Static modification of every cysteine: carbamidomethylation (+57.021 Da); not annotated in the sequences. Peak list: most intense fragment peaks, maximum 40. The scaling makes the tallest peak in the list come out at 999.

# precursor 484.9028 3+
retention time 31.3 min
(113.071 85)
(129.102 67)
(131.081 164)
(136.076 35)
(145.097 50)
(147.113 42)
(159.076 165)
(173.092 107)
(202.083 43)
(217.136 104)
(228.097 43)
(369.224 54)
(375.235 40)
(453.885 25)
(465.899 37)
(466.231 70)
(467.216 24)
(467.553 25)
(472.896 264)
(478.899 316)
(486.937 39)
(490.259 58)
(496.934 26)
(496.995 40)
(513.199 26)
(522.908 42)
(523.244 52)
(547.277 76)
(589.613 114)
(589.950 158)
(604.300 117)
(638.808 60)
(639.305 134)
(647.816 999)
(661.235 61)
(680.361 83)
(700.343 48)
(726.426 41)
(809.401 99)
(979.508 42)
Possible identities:
* GTSNNGLEEEFKK (confident)
Modifications: none
Precursor mass error: -1.8 ppm
Share of listed intensity explained: 63%
Bond coverage: 8 of 12
From protein: Receptor-type tyrosine-protein phosphatase alpha (PTPRA, P18433)
Location: 527-539
Organism: Homo sapiens
Measured neutral mass: 1451.687 Da
Residues whose order the peaks leave open: G6-L7, E9-K12
Annotated peaks: y1-18 129.102; a2 131.081; y1 147.113; b2 159.076; int SN 202.083; b3-18 228.097; y12^3 465.899; parent-18^3 478.899; y8^2 490.259; b6-18 513.199; y9^2 547.277; y10^2 604.300; y11-18^2 638.808; y11-17^2 639.305; y11^2 647.816; y5 680.361; y6 809.401; y8 979.508

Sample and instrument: Sample source (organism): Homo sapiens. Fragmentation | HCD.